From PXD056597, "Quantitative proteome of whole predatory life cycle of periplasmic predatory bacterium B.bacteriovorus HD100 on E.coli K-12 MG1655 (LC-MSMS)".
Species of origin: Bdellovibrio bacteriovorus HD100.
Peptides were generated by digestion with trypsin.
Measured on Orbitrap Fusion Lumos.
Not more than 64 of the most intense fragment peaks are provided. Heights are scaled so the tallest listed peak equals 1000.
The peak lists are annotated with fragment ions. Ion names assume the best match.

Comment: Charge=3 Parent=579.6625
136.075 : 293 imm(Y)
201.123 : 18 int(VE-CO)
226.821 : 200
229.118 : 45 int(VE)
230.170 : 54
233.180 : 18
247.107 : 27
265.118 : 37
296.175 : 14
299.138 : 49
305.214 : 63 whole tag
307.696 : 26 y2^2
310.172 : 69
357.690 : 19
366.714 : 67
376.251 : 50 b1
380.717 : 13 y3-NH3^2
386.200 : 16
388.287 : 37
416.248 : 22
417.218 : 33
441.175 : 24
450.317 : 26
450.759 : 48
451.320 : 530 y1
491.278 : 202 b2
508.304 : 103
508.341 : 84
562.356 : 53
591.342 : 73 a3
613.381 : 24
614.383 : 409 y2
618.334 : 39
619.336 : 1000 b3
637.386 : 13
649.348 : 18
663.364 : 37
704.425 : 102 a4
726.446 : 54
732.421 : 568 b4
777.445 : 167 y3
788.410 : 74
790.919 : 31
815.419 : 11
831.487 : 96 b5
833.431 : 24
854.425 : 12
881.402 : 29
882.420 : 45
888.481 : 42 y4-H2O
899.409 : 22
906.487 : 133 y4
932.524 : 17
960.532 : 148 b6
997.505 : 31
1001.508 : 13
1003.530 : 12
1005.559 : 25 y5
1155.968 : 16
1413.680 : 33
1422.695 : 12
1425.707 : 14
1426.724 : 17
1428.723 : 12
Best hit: (tmtpro)-ADQIVEYYK(tmtpro) - almost certain
Modifications: a TMTpro tag on the N-terminus and a TMTpro tag on K9
Formula: C68[13C]14H127N13[15N]4O23
Explained intensity: 71%
Bonds covered: 8 of 8
Protein match: nitrite reductase (cytochrome; ammonia-forming) (nrfA, Q6MJF3)
Species: Bdellovibrio bacteriovorus
Precursor neutral mass: 1735.966 Da